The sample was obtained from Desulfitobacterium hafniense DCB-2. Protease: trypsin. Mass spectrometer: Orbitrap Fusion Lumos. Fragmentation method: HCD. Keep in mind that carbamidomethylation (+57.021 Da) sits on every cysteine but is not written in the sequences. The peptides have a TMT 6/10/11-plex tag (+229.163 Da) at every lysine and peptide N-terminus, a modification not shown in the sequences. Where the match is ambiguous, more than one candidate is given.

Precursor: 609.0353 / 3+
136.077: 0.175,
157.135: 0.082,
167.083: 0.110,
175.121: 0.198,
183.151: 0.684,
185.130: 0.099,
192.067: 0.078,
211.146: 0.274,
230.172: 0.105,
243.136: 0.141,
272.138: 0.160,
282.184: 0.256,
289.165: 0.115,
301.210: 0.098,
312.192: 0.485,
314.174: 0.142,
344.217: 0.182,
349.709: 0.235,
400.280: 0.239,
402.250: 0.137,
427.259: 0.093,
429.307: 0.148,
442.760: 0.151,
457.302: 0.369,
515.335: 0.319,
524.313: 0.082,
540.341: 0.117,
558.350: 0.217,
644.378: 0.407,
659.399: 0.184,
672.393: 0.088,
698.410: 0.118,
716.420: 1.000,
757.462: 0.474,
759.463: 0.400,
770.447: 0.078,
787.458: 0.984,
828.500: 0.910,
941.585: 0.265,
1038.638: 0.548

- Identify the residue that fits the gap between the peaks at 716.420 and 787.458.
  gap=71.038; residue=alanine (A); residue mass=71.037

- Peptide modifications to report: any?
  No modification to report.

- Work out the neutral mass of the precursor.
  The neutral mass is 1824.084 Da, from (m/z − 1.00728) × 3.

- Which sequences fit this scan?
  GGLTTGAPIALEIINR (secure, 99%)

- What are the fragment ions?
  b6 716.420 | b7 787.458 | y7 828.500 | internal PI-CO 183.151 | y9 1038.638 | y6 757.462 | y5 644.378 | a7 759.463 | b3 457.302 | y4 515.335 | internal PI 211.146 | y8 941.585 | internal API 282.184 | b4 558.350 | y1 175.121 | b5 659.399 | b2 344.217 | y2-NH3 272.138 | a3 429.307 | internal ALE 314.174 | internal LE 243.136 | y3 402.250 | b6-H2O 698.410 | b4-H2O 540.341 | y2 289.165 | whole tag 230.172 | internal IA 185.130 | internal IALE 427.259 | internal IA-CO 157.135 | internal PIALE 524.313